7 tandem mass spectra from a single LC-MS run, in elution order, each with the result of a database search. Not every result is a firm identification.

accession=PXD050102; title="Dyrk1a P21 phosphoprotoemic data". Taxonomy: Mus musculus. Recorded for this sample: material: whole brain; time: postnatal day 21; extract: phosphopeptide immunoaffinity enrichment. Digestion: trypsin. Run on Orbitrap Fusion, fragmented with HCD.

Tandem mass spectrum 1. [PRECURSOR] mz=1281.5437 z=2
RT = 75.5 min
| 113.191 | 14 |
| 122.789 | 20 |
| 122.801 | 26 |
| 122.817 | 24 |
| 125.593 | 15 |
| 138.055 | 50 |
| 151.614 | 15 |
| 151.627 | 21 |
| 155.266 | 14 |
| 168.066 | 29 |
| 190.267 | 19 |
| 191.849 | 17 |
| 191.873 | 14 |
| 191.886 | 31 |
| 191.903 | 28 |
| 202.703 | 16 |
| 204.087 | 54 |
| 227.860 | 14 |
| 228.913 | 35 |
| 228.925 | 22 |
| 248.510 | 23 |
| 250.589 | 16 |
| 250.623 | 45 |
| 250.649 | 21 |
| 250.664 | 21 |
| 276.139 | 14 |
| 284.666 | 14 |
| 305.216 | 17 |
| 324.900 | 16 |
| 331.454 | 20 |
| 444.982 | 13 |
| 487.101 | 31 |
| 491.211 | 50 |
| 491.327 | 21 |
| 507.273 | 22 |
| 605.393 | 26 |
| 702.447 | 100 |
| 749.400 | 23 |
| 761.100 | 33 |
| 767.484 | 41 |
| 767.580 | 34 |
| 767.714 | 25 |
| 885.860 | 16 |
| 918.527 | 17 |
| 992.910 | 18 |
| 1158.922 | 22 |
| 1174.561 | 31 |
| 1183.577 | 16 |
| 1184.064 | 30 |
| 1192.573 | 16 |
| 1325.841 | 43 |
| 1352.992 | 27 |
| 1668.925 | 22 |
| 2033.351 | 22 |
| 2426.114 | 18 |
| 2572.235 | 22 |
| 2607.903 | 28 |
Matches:
#1 [TMTpro]-SDIES[Phospho]S[Phospho]SDDEDSEPPGK[TMTpro] (weak)
#2 [TMTpro]-SDIES[Phospho]SS[Phospho]DDEDSEPPGK[TMTpro] (very weak)
#3 [TMTpro]-SDIESS[Phospho]S[Phospho]DDEDSEPPGK[TMTpro] (very weak)
Localization is not certain.
Fragment matches for the first candidate: [(305.216, "whole tag"), (507.273, "b2"), (605.393, "y3"), (702.447, "y4"), (749.400, "b4"), (918.527, "y6")]

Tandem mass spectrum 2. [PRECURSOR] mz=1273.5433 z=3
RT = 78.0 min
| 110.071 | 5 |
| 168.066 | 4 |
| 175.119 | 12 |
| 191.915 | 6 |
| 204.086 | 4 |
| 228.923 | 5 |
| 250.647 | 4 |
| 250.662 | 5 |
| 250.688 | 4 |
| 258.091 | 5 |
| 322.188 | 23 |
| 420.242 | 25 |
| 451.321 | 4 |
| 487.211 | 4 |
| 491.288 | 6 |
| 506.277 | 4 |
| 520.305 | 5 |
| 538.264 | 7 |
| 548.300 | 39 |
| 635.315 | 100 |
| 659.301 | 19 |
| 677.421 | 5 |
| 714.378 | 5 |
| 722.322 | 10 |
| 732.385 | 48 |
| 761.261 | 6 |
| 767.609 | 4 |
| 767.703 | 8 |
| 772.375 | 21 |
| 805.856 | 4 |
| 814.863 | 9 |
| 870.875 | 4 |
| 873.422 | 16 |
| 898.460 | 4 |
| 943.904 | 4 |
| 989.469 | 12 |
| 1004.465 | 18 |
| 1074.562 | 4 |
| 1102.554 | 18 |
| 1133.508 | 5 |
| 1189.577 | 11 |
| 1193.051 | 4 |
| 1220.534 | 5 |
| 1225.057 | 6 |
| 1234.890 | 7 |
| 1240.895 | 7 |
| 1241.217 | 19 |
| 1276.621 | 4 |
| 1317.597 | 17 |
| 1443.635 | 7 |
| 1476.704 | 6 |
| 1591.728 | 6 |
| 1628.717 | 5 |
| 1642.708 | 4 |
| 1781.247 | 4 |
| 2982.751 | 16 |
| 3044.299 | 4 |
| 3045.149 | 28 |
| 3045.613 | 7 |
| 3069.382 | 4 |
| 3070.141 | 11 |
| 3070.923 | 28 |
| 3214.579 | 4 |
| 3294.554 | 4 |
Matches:
#1 [TMTpro]-DQPSPC[Carbamidomethyl]LSSAEDSGVEEGQGS[Phospho]PSEMTHPSEFR (very strong)
Fragment matches: [(110.071, "immonium H"), (175.119, "y1"), (258.091, "internal PC[Carbamidomethyl]"), (322.188, "y2"), (420.242, "b1"), (520.305, "a2"), (538.264, "y4"), (548.300, "b2"), (635.315, "y5"), (659.301, "y11++"), (714.378, "b4-H2O"), (722.322, "y13-H3PO4++"), (732.385, "b4"), (772.375, "y6"), (814.863, "y15-H3PO4++"), (873.422, "y7"), (943.904, "y17-H3PO4++"), (989.469, "b6"), (1004.465, "y8"), (1074.562, "a7"), (1102.554, "b7"), (1133.508, "y9"), (1189.577, "b8"), (1220.534, "y10"), (1240.895, "p-H3PO4+++"), (1276.621, "b9"), (1317.597, "y11"), (1443.635, "y13-H3PO4"), (1476.704, "b11"), (1591.728, "b12"), (1628.717, "y15-H3PO4")]

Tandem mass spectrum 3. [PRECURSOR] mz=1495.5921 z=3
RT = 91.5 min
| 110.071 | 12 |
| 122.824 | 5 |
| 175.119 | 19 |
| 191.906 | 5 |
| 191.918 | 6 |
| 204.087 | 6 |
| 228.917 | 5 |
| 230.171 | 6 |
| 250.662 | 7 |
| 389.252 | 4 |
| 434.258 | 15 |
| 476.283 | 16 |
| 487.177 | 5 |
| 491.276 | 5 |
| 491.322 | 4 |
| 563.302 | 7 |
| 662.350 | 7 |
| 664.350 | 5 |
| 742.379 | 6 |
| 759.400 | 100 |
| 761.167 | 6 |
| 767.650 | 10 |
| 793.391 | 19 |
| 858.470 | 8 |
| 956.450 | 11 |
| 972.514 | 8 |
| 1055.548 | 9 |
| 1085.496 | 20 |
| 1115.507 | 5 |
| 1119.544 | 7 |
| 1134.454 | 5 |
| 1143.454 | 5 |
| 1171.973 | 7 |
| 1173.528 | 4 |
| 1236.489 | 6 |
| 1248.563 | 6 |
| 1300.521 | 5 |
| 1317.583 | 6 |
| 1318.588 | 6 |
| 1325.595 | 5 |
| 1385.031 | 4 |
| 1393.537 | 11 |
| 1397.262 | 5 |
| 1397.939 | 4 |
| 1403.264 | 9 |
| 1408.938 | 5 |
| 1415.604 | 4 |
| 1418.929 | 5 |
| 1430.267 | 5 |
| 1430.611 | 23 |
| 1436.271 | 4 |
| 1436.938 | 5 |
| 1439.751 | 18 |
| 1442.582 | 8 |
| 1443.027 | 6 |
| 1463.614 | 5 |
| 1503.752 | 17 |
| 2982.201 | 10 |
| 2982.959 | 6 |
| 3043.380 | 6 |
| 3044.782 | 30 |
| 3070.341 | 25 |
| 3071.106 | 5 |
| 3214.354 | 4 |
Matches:
#1 [TMTpro]-EETEYEYSGS[Phospho]EEEDDS[Phospho]HGEEGEPSSIM[Oxidation]NVPGESTLR (very weak)
#2 [TMTpro]-EETEYEYS[Phospho]GS[Phospho]EEEDDSHGEEGEPSSIM[Oxidation]NVPGESTLR (very weak)
#3 [TMTpro]-EETEYEYS[Phospho]GSEEEDDS[Phospho]HGEEGEPSSIM[Oxidation]NVPGESTLR (very weak)
Localization is not certain.
Fragment matches for the first candidate: [(110.071, "immonium H"), (175.119, "y1"), (389.252, "y3"), (434.258, "b1"), (476.283, "y4"), (563.302, "b2"), (662.350, "y6"), (664.350, "b3"), (742.379, "y7-NH3"), (759.400, "y7"), (793.391, "b4"), (858.470, "y8"), (956.450, "b5"), (972.514, "y9"), (1055.548, "y10-CH4SO"), (1085.496, "b6"), (1119.544, "y10"), (1248.563, "b7"), (1317.583, "b8-H2O"), (1318.588, "b8-H2O isotope"), (1439.751, "y14-CH4SO"), (1503.752, "y14")]

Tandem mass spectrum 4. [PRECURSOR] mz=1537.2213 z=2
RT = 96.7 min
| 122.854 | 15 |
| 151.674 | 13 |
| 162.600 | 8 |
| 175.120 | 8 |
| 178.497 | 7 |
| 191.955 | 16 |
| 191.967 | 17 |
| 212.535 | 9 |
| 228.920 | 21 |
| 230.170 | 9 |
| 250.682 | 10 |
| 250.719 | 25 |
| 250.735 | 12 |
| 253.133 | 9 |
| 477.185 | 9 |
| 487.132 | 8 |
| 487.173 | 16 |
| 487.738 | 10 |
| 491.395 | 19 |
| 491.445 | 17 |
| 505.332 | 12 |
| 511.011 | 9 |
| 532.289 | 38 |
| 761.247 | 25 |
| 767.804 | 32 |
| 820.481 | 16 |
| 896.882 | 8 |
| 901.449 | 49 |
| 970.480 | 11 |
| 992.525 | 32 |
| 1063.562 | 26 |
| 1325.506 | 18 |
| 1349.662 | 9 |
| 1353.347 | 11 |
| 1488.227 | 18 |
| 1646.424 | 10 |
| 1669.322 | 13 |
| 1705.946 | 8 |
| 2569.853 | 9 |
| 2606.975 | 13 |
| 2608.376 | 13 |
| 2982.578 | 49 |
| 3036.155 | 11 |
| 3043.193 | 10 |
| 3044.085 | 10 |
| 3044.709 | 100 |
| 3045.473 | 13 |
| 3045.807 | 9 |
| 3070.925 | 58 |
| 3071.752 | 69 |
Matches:
#1 [TMTpro]-TVSVEGDAPGSDLSTAVDS[Phospho]PGSQPPYR (moderate)
#2 [TMTpro]-TVSVEGDAPGS[Phospho]DLSTAVDSPGSQPPYR (very weak)
Localization is not certain.
Fragment matches for the first candidate: [(175.120, "y1"), (505.332, "b2"), (532.289, "y4"), (820.481, "b5"), (901.449, "y8"), (970.480, "y9-H3PO4"), (992.525, "b7"), (1063.562, "b8"), (1488.227, "p-H3PO4++")]

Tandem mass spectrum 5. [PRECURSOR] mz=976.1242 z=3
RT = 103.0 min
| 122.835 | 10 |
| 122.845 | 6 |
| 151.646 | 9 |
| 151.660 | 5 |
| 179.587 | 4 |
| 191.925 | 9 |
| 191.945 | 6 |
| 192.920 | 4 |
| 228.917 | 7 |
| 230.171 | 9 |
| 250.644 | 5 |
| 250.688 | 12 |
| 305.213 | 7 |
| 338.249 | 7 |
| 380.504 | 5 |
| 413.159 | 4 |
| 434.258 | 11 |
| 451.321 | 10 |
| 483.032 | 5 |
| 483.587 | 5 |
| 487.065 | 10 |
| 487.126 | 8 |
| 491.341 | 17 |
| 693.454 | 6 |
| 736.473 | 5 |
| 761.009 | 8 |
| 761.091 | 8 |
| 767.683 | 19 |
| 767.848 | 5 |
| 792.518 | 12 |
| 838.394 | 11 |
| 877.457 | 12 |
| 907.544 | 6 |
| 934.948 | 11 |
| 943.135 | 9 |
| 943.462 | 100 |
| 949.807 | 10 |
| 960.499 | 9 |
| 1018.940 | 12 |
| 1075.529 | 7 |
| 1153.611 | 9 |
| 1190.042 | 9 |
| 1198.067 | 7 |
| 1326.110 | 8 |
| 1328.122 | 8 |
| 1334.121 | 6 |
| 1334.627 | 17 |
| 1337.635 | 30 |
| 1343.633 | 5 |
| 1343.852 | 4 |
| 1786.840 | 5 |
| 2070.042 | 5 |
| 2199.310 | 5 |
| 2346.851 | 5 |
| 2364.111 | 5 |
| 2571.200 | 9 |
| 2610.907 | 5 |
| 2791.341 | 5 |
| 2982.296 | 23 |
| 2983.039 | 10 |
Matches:
#1 [TMTpro]-ES[Phospho]VVSGDDRAEEDMDDVLEK[TMTpro] (weak)
#2 [TMTpro]-ESVVS[Phospho]GDDRAEEDMDDVLEK[TMTpro] (weak)
Localization is not certain.
Fragment matches for the first candidate: [(305.213, "whole tag"), (434.258, "b1"), (451.321, "y1"), (693.454, "y3"), (792.518, "y4"), (838.394, "b13-H3PO4++"), (907.544, "y5"), (934.948, "y13++"), (960.499, "b7-H3PO4"), (1018.940, "b16-H3PO4++"), (1075.529, "b8-H3PO4"), (1153.611, "y7"), (1198.067, "y19-H3PO4++")]

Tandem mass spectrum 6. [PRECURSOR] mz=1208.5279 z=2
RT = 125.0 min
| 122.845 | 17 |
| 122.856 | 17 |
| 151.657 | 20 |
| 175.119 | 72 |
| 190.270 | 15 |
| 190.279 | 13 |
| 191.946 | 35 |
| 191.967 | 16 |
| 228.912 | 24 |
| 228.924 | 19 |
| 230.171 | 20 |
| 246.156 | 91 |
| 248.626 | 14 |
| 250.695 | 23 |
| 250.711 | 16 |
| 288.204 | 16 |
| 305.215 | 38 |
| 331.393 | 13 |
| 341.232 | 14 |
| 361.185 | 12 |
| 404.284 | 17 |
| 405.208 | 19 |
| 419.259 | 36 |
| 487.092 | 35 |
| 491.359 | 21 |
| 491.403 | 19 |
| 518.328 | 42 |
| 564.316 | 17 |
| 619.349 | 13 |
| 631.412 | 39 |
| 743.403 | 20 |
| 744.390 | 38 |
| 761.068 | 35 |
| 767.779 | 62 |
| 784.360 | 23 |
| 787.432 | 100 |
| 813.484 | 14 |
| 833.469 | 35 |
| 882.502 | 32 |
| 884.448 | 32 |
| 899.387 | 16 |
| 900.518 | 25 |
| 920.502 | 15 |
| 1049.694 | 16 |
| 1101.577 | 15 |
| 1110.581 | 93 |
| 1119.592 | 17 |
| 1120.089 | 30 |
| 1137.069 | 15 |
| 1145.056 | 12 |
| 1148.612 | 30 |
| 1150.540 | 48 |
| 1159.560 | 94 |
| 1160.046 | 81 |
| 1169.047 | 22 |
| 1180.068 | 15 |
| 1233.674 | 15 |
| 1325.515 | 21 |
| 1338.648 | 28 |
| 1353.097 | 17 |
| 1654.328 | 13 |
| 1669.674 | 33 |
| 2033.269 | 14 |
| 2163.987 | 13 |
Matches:
#1 [TMTpro]-NVLSDSVESS[Phospho]DDEFFDAR (weak)
#2 [TMTpro]-NVLSDSVES[Phospho]SDDEFFDAR (weak)
Localization is not certain.
Fragment matches for the first candidate: [(175.119, "y1"), (246.156, "y2"), (305.215, "whole tag"), (361.185, "y3"), (419.259, "b1"), (518.328, "b2"), (631.412, "b3"), (784.360, "y6"), (833.469, "b5"), (899.387, "y7"), (920.502, "b6"), (1148.612, "b8")]

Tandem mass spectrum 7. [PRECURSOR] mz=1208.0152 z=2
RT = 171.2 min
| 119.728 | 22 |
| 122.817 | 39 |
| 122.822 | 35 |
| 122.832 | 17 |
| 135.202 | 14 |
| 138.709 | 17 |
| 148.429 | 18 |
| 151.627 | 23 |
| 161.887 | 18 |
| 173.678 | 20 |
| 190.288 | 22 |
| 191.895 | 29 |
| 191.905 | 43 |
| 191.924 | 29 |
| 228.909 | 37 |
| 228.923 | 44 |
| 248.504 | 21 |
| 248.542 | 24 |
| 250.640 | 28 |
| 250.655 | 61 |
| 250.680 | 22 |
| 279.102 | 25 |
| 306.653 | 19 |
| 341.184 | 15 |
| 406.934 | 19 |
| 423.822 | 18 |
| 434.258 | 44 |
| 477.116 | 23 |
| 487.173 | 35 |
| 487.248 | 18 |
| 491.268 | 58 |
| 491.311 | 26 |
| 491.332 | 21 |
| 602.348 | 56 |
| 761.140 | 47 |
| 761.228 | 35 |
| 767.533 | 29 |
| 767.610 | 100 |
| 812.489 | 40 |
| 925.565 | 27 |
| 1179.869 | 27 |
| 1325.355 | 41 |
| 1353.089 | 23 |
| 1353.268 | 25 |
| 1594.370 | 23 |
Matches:
#1 [TMTpro]-EPAPLLS[Phospho]AQYETLS[Phospho]DSDD (very weak)
#2 [TMTpro]-EPAPLLS[Phospho]AQYETLSDS[Phospho]DD (very weak)
#3 [TMTpro]-EPAPLLS[Phospho]AQYET[Phospho]LSDSDD (very weak)
Localization is not certain.
Fragment matches for the first candidate: [(434.258, "b1"), (602.348, "b3"), (812.489, "b5"), (925.565, "b6")]